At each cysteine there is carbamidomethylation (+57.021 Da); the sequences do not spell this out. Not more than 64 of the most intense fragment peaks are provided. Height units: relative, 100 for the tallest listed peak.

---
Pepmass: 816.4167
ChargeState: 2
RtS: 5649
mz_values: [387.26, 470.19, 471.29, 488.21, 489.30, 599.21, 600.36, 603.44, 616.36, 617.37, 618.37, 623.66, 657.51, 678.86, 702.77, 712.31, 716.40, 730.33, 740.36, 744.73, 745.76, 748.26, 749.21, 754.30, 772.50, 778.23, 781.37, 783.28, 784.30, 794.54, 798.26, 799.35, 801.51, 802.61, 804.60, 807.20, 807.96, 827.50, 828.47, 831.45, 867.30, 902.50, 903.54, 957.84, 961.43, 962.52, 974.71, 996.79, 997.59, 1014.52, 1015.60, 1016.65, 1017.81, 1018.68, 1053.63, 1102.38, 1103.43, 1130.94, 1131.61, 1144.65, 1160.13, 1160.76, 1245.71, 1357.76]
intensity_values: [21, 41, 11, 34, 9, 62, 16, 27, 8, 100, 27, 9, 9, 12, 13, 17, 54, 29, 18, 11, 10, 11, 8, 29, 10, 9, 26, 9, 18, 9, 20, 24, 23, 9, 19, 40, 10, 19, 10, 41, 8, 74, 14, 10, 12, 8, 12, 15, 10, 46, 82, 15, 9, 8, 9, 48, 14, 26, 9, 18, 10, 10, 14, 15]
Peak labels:
m/z 603.44: y5
m/z 716.40: y6
m/z 831.45: y7
m/z 902.50: y8
m/z 1015.60: y9
m/z 1245.71: y11
m/z 387.26: b3
m/z 617.37: b5
m/z 730.33: b6
m/z 801.51: b7
m/z 1357.76: b12
m/z 599.21: b5-H2O
m/z 712.31: b6-H2O
m/z 784.30: b7-NH3
m/z 470.19: b4-H2O or y4-H2O
m/z 488.21: b4 or y4
m/z 1144.65: y10 or b10
m/z 807.20: precursor-H2O 2+
m/z 618.37: b5 13C
m/z 802.61: b7 13C
m/z 903.54: y8 13C
m/z 1016.65: y9 13C
Candidate: [-17.0265]-QFQTELADIDNVKK
How sure: 99%
PTMs: cyclisation to pyroglutamate on the N-terminus | Calculated monoisotopic mass: 1630.8203 Da | Intensity explained: 56% | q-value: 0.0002 | Source protein: Protein translocase subunit SecA 1 (secA1, A6QF62) | Location: 46-59 | Observed mass: 1630.819 Da | Order not shown by the fragments: Q1-Q3, T4-E5, D10-V12

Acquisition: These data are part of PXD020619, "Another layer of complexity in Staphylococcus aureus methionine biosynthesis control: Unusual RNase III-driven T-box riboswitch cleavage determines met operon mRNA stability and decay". The sample material stems from Staphylococcus aureus subsp. aureus str. Newman. The proteins underwent trypsin digestion. Fragmentation = CID. The fragment scans are low resolution (about ±0.5 m/z).